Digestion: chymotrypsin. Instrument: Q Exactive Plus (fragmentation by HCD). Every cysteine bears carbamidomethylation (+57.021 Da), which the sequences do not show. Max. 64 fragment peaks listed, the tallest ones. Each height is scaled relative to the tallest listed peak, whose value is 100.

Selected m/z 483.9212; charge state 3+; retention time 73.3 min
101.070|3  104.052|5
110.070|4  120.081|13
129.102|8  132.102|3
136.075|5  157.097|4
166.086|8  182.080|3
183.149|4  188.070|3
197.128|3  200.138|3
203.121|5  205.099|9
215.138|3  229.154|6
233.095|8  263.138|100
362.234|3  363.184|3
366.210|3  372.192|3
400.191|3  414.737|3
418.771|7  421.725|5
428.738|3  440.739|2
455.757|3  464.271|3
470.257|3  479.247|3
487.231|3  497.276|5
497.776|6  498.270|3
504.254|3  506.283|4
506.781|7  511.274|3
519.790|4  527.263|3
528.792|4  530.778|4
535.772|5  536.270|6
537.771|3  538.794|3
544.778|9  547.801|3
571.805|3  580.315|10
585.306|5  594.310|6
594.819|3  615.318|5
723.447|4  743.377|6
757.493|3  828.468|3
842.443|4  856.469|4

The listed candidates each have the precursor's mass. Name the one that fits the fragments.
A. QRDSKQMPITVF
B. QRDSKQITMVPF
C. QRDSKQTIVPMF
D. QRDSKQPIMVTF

(B)

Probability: 0.99
Identified fragments:
101.070: a1
104.052: M immonium
120.081: F immonium
166.086: y1
197.128: int(VP)
205.099: int(TM-CO)
215.138: int(IT)
233.095: int(TM)
263.138: y2
363.184: b6-H2O++
372.192: b6++
400.191: b3
428.738: b7++
470.257: b8-H2O++
487.231: b4
535.772: b9-H2O++
536.270: b9-NH3++
544.778: b9++
585.306: b10-H2O++
594.310: b10++
615.318: b5
743.377: b6
828.468: a7
856.469: b7